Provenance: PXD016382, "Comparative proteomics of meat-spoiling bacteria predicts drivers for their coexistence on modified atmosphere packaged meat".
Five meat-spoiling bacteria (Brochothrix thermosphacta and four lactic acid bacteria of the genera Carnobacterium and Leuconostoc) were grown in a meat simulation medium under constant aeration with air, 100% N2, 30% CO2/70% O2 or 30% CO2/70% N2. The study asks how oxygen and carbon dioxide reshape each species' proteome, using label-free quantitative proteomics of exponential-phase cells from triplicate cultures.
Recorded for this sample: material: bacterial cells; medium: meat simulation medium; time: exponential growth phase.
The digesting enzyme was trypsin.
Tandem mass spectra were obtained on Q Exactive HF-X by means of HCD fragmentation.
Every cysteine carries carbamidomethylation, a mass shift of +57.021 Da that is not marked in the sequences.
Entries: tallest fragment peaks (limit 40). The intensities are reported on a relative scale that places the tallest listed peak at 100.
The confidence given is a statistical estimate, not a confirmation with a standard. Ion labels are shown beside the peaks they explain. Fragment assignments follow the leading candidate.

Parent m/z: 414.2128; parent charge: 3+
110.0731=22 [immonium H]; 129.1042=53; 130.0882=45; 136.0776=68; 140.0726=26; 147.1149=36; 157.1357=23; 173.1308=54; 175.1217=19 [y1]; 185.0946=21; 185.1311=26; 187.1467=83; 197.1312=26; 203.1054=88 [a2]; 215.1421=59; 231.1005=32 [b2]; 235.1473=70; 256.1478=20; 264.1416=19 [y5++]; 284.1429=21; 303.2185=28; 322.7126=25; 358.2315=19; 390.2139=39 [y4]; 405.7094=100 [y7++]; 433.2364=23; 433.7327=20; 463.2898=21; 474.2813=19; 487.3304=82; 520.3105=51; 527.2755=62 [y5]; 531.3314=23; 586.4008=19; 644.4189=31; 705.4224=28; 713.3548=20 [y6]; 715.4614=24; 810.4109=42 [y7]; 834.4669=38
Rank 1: TESLPWHSAGR
Estimated confidence: 99%
Modifications: none
Molecular formula: C54H81N17O17
Calculated mass: 1239.5996 Da
Precursor mass error: +13.6 ppm
Explained intensity: 29%
Backbone bonds with an ion: 6 of 10
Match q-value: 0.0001
Residues whose order the peaks leave open: T1-E2, S3-L4, S8-G10